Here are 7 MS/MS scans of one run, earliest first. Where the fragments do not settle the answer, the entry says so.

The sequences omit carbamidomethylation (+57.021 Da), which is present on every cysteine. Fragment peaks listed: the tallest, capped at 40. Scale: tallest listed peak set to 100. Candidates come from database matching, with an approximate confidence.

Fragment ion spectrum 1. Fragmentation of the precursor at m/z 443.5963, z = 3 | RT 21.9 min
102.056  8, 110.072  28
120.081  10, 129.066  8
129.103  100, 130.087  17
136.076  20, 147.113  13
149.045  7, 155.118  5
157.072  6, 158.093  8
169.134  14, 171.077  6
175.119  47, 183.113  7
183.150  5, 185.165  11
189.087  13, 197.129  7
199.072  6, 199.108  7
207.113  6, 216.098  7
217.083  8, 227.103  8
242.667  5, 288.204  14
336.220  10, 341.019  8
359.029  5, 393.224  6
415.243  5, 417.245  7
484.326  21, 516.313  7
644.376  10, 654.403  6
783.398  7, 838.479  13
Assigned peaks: 102.056 is immonium E, 136.076 is immonium Y, 158.093 is y1-NH3, 175.119 is y1, 183.113 is b2-NH3, 242.667 is y4 2+, 484.326 is y4, 838.479 is y7
First choice: KAYKPEQPLVR
Confidence in the match: 90%
Other candidates: -

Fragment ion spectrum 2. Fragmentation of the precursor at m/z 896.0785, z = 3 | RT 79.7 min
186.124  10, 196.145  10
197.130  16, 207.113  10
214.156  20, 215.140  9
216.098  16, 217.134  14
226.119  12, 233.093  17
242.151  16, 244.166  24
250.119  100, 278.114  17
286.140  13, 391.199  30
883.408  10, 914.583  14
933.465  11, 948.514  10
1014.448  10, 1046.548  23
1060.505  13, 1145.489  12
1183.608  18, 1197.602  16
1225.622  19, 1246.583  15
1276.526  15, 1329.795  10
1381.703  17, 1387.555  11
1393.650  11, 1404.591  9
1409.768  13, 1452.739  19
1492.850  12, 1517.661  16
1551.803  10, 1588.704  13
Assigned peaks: 214.156 is IQ-CO internal, 216.098 is SQ internal, 226.119 is QP internal, 242.151 is IQ internal, 244.166 is y2, 250.119 is a2, 278.114 is b2, 391.199 is b3, 883.408 is y7, 1014.448 is y8, 1145.489 is y9, 1276.526 is y10, 1387.555 is y11-NH3, 1393.650 is b12-NH3, 1404.591 is y11, 1517.661 is y12, 1588.704 is y13
First choice: NYISQYSEIAIQMMMHMDQQPK
Confidence in the match: 90%
Other candidates: -

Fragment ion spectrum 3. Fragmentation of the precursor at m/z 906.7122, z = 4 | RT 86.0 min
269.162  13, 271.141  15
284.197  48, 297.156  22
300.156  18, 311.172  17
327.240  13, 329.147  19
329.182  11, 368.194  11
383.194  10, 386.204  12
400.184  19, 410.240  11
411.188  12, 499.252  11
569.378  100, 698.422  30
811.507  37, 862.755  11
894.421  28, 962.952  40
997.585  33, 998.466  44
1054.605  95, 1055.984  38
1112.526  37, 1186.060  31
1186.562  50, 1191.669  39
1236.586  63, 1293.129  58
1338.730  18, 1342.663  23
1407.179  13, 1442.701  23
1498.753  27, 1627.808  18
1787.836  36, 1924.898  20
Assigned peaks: 271.141 is AQA internal, 284.197 is b3, 300.156 is AEV internal, 329.147 is QAE internal, 329.182 is LGAS internal, 386.204 is SVAQ internal, 400.184 is AQAE internal, 569.378 is y5, 698.422 is y6, 811.507 is y7, 894.421 is y14 2+, 962.952 is y15 2+, 997.585 is y8, 998.466 is y16 2+, 1054.605 is y9, 1055.984 is y17 2+, 1112.526 is y18 2+, 1186.060 is y19 2+, 1186.562 is y19 2+ 13C, 1191.669 is y10, 1236.586 is y20 2+, 1293.129 is y21 2+, 1338.730 is y11, 1342.663 is y22 2+, 1442.701 is y24 2+, 1498.753 is y12, 1627.808 is y13, 1787.836 is y14, 1924.898 is y15
First choice: LLGASVAQAEVLTFLDAHCECFHGWLEPLLAR
Confidence in the match: 99%
Other candidates: -

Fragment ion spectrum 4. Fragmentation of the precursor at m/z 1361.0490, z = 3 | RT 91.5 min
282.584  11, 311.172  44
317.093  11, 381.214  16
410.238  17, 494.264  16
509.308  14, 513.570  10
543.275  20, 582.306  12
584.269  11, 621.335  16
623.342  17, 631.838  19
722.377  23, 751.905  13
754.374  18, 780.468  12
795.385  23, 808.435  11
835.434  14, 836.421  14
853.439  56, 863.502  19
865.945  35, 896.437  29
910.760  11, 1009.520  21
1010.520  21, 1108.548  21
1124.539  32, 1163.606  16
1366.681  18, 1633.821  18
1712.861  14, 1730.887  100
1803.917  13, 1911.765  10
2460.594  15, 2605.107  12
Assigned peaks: 311.172 is PNV internal, 381.214 is y3, 410.238 is b5-H2O, 494.264 is PGPLE internal, 509.308 is PNVVV internal, 543.275 is b6, 621.335 is PNVPNV internal, 623.342 is y5, 754.374 is b8, 795.385 is y7, 835.434 is b9-H2O, 836.421 is b9-NH3, 853.439 is b9, 865.945 is y16 2+, 896.437 is y8, 1009.520 is y9, 1010.520 is y9 13C, 1124.539 is y10, 1163.606 is b12, 1366.681 is y12, 1633.821 is y15, 1712.861 is y16-H2O, 1730.887 is y16
First choice: VAVSADPNVPNVVVTGLTLVCSSAPGPLELDLTGDLESFK
Confidence in the match: 90%
Other candidates: -

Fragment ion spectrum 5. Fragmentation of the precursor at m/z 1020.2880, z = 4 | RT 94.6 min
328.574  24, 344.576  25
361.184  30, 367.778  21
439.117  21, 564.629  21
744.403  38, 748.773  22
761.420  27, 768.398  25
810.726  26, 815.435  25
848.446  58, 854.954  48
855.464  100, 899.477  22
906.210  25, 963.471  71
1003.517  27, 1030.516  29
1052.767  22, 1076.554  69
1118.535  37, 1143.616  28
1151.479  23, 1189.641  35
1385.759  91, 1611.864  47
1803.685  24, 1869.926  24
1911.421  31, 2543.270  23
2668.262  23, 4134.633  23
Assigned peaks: 361.184 is y3, 744.403 is y7-NH3, 761.420 is y7, 768.398 is b7-H2O, 848.446 is y8, 854.954 is y16 2+, 899.477 is b8, 963.471 is y9, 1030.516 is b9, 1076.554 is y10, 1143.616 is b10, 1189.641 is y11, 1385.759 is y13, 1611.864 is y15
First choice: QDLTQSLIMIQPILYAYSFSGPPEPVLLDSSSILADR
Confidence in the match: 90%
Other candidates: -

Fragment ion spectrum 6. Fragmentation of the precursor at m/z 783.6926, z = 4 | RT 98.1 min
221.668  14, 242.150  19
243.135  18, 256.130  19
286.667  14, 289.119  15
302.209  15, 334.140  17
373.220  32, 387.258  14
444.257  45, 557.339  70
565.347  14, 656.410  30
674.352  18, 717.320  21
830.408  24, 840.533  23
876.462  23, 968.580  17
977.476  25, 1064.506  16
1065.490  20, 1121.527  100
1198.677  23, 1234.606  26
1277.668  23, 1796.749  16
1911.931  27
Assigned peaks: 256.130 is b3-H2O, 373.220 is y3, 444.257 is y4, 557.339 is y5, 656.410 is y6, 674.352 is b7-H2O, 840.533 is y8, 968.580 is y9, 1198.677 is y11
First choice: TATFAISILQQLEIEFKETQALVLAPTR
Confidence in the match: 90%
Other candidates: -

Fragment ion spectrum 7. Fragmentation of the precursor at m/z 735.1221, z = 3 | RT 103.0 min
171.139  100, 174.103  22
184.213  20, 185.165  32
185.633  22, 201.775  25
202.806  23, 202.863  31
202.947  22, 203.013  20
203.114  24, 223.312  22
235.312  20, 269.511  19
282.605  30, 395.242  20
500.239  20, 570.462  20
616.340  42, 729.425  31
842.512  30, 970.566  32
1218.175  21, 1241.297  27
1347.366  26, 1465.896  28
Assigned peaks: 185.165 is a2, 616.340 is y5, 729.425 is y6, 842.512 is y7, 970.566 is y8
First choice: IVLSLDVPIGLLQILLEQAR
Confidence in the match: 60%
Other candidates: -

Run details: The sample material stems from Homo sapiens. Sample conditions: strain: MDA-MB-231; material: conditioned medium (secretome); health: breast cancer; time: 48 h conditioning. Cleavage enzyme: trypsin. MS/MS acquired on Q Exactive HF.